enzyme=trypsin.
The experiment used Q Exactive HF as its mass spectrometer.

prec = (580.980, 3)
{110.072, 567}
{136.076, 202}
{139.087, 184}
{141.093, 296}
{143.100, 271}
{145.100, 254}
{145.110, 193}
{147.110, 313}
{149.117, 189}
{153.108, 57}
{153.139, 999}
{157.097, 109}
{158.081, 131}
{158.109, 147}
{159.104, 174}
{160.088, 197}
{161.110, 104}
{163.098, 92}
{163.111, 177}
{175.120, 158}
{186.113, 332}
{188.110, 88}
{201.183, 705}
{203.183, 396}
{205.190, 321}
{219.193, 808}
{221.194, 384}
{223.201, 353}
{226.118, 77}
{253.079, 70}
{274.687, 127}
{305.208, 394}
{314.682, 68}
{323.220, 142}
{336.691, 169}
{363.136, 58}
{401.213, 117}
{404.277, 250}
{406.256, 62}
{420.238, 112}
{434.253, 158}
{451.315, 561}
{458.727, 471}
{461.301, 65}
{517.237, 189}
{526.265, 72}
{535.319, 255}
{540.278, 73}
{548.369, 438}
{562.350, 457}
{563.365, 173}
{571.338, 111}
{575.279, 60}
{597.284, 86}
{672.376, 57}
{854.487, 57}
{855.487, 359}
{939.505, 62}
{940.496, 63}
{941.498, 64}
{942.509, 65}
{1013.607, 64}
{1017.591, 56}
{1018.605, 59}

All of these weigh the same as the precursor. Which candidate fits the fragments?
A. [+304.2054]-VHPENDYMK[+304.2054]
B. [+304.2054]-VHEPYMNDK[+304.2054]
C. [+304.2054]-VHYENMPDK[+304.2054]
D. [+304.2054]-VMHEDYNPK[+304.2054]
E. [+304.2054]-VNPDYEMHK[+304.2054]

Best fit: D

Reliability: very strong
Identified fragments: 110.07 -> immonium H, 451.32 -> y1, 458.73 -> b5++, 548.37 -> y2, 305.21 -> tag ion, 535.32 -> b2, 404.28 -> b1, 136.08 -> immonium Y, 336.69 -> b3++, 274.69 -> y2++, 401.21 -> b4++, 597.28 -> b7++, 526.27 -> y6-H2O++, 942.51 -> y5 M+2, 941.50 -> y5 M+1, 940.50 -> y5, 672.38 -> b3